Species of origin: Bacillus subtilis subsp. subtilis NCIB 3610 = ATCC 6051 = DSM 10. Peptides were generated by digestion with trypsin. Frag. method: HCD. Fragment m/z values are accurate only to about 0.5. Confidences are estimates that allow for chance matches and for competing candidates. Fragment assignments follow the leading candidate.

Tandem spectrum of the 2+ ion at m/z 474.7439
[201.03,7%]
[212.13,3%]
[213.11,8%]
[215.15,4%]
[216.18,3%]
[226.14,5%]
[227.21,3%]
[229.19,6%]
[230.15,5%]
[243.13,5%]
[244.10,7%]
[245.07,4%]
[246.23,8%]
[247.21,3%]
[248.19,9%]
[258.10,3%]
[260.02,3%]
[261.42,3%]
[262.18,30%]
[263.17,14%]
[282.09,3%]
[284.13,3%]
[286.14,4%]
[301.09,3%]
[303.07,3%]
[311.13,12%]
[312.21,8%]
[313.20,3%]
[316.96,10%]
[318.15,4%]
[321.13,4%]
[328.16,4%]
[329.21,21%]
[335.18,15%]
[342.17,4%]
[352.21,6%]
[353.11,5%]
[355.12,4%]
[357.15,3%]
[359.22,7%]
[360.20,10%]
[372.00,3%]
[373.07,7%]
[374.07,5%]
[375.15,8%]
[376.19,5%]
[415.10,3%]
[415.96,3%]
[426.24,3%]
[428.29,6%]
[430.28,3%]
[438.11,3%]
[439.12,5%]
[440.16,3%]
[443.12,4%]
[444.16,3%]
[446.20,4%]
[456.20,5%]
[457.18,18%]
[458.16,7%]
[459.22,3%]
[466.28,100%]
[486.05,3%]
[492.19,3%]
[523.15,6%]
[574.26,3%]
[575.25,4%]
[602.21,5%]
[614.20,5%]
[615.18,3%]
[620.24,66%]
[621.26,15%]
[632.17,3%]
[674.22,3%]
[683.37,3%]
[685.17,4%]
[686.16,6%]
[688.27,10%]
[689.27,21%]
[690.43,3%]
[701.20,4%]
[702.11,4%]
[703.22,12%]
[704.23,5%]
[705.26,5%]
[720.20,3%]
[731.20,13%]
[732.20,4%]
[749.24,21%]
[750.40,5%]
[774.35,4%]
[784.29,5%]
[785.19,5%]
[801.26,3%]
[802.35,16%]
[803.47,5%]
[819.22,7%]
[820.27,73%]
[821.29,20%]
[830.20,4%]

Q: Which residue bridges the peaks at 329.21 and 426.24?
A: It works out to 97.03, which fits proline (P) (residue mass 97.05).

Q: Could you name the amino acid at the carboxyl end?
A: Lysine (K).

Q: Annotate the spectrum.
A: y2 (248.19), y5++ (262.18), b3-H2O (311.13), b3 (329.21), y3 (335.18), b4 (426.24), b6 (614.20), b6 isotope (615.18), y6 (620.24), y6 isotope (621.26), y7 (749.24), y7 isotope (750.40), b8 (802.35), b8 isotope (803.47), y8 (820.27), y8 isotope (821.29)

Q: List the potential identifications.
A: {"KAEPGMSTK": "99%"}

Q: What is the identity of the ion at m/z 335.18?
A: The identity of the m/z 335.18 peak is y3: the last 3 residues (STK), charge 1+.